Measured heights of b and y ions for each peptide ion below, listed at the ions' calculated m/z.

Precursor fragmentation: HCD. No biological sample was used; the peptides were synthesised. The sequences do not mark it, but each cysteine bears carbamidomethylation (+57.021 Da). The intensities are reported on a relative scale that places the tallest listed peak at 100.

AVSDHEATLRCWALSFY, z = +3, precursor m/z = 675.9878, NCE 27
171.113 4 b2
182.081 100 y1
329.150 47 y2
406.183 1 b8^2
416.182 7 y3
510.231 3 b5
529.266 2 y4
540.775 2 b10^2
600.303 6 y5
620.791 5 b11^2
639.273 5 b6
710.310 3 b7
713.830 22 b12^2
749.349 78 b13^2
805.891 71 b14^2
811.358 1 b8
827.396 1 y13^2
849.407 87 b15^2
922.941 16 b16^2
924.442 2 b9
1080.543 2 b10
1497.690 1 b13

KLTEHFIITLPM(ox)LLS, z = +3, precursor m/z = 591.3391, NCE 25
106.050 1 y1
219.134 11 y2
332.218 1 y3
378.706 2 b6^2
435.248 5 b7^2
472.277 1 b4
491.790 4 b8^2
542.313 4 b9^2
576.306 4 y5
598.856 28 b10^2
609.336 1 b5
647.382 5 b11^2
689.390 2 y6
720.900 100 b12^2
756.404 1 b6
777.442 66 b13^2
833.984 1 b14^2
869.488 1 b7
982.572 2 b8
1016.606 1 y9
1083.620 1 b9
1196.704 7 b10

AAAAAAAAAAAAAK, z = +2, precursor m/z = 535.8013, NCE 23
143.081 30 b2
147.113 7 y1
214.119 63 b3
218.150 9 y2
285.156 92 b4
289.187 12 y3
322.690 1 y8^2
356.193 100 b5
358.208 1 y9^2
360.224 17 y4
393.727 5 y10^2
427.230 74 b6
429.246 6 y11^2
431.261 21 y5
464.764 26 y12^2
498.267 43 b7
500.283 4 y13^2
502.298 37 y6
569.304 23 b8
573.336 59 y7
640.341 12 b9
644.373 75 y8
711.378 7 b10
715.410 85 y9
782.416 5 b11
786.447 61 y10
853.453 3 b12
857.484 22 y11
924.490 2 b13
928.521 13 y12
999.558 1 y13

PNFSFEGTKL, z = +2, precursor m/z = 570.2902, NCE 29
132.102 5 y1
212.103 100 b2
260.197 26 y2
347.692 1 y6^2
359.171 26 b3
361.245 5 y3
418.266 26 y4
446.203 8 b4
464.742 1 y8^2
504.743 3 b9^2
521.764 1 y9^2
547.309 14 y5
593.272 3 b5
694.377 17 y6
722.314 5 b6
779.336 4 b7
781.409 30 y7
880.384 5 b8
928.477 44 y8
1008.479 2 b9
1042.520 38 y9

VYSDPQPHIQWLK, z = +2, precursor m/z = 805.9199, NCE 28
147.113 20 y1
260.197 13 y2
263.139 37 b2
350.171 3 b3
446.276 10 y3
461.269 9 y7^2
465.198 20 b4
562.251 4 b5
573.825 79 y9^2
574.335 38 y4
631.338 9 y10^2
674.854 38 y11^2
687.419 13 y5
690.309 13 b6
756.386 21 y12^2
921.531 100 y7
1037.505 12 b9
1146.642 82 y9
1165.564 4 b10
1261.669 11 y10
1348.701 35 y11
1351.643 11 b11
1464.727 10 b12

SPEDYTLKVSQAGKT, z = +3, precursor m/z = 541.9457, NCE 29
120.066 17 y1
185.092 42 b2
248.160 11 y2
252.642 1 y5^2
296.158 2 y6^2
305.182 12 y3
314.135 14 b3
345.693 2 y7^2
376.219 14 y4
409.740 11 y8^2
429.162 17 b4
466.282 8 y9^2
467.729 2 b8^2
504.278 8 y5
516.806 19 y10^2
517.264 4 b9^2
560.780 2 b10^2
591.310 42 y6
592.225 6 b5
598.338 30 y11^2
624.809 2 b11^2
655.851 47 y12^2
660.328 2 b12^2
688.838 3 b13^2
690.378 35 y7
693.273 6 b6
720.372 100 y13^2
752.886 3 b14^2
768.899 27 y14^2
806.357 7 b7
818.473 15 y8
931.557 5 y9
934.452 3 b8
1032.605 4 y10
1033.520 2 b9

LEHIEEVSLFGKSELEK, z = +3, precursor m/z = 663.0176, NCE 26
147.113 25 y1
243.134 29 b2
276.155 12 y2
367.208 3 y6^2
376.185 2 b6^2
380.193 66 b3
389.239 9 y3
395.719 10 y7^2
469.253 41 y8^2
493.277 21 b4
518.282 2 y4
525.795 15 y9^2
569.311 19 y10^2
605.314 23 y5
618.845 20 y11^2
622.320 10 b5
683.367 14 y12^2
733.409 9 y6
735.385 5 b13^2
747.888 83 y13^2
751.362 22 b6
790.430 76 y7
799.907 15 b14^2
804.430 100 y14^2
850.430 23 b7
856.449 7 b15^2
872.959 94 y15^2
920.970 14 b16^2
937.481 93 y16^2
937.499 93 y8
1050.547 18 b9
1137.615 11 y10
1197.615 6 b10
1254.636 2 b11

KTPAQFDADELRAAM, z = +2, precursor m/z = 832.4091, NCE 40
150.058 12 y1
221.095 4 y2
230.150 12 b2
292.133 4 y3
448.234 21 y4
561.318 78 y5
690.360 100 y6
805.387 33 y7
876.424 99 y8
991.451 59 y9
1138.520 55 y10
1266.578 19 y11
1337.615 23 y12
1434.668 15 y13

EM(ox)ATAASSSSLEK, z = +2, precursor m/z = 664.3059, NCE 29
147.113 7 y1
276.155 10 y2
277.085 41 b2
348.122 20 b3
389.239 6 y3
404.706 1 y8^2
440.225 1 y9^2
449.170 7 b4
476.271 8 y4
490.748 3 y10^2
520.207 4 b5
526.267 2 y11^2
563.304 10 y5
591.244 5 b6
599.785 4 y12^2
650.336 26 y6
678.276 1 b7
737.368 76 y7
808.405 100 y8
879.442 78 y9
980.490 46 y10
1051.527 56 y11
1181.499 1 b12

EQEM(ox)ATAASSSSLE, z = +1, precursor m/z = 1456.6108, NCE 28
258.108 18 b2
387.151 18 b3
534.186 19 b4
605.224 56 b5
609.273 22 y6
680.310 32 y7
706.271 56 b6
751.347 47 y8
777.308 90 b7
848.345 100 b8
852.395 32 y9
935.378 59 b9
1022.410 33 b10

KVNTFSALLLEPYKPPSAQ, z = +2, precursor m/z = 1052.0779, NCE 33
147.076 5 y1
218.114 2 y2
228.171 1 b2
305.146 1 y3
342.214 2 b3
402.198 8 y4
443.261 1 b4
499.251 100 y5
544.329 1 b10^2
590.330 3 b5
627.346 8 y6
677.362 2 b6
748.399 5 b7
851.482 1 b15^2
861.483 9 b8
887.462 16 y8
974.567 8 b9
979.043 1 b18^2
1016.505 3 y9
1087.651 5 b10
1129.589 3 y10
1216.694 6 b11
1242.673 2 y11
1355.757 1 y12
1426.794 1 y13
1513.826 1 y14
1604.905 1 b14

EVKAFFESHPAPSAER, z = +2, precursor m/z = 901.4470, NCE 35
175.119 25 y1
229.118 3 b2
304.162 3 y2
357.213 5 b3
375.199 4 y3
428.250 20 b4
432.720 2 y8^2
462.231 3 y4
540.757 1 y10^2
559.283 25 y5
575.319 6 b5
614.291 3 y11^2
630.321 7 y6
687.826 4 y12^2
714.351 1 b13^2
722.387 2 b6
723.344 6 y13^2
727.373 100 y7
787.392 10 y14^2
836.926 2 y15^2
851.430 1 b7
864.432 20 y8
938.462 1 b8
951.464 25 y9
1075.521 4 b9
1080.507 20 y10
1172.573 1 b10
1227.575 25 y11
1243.611 2 b11
1374.644 21 y12
1445.681 16 y13
1573.776 2 y14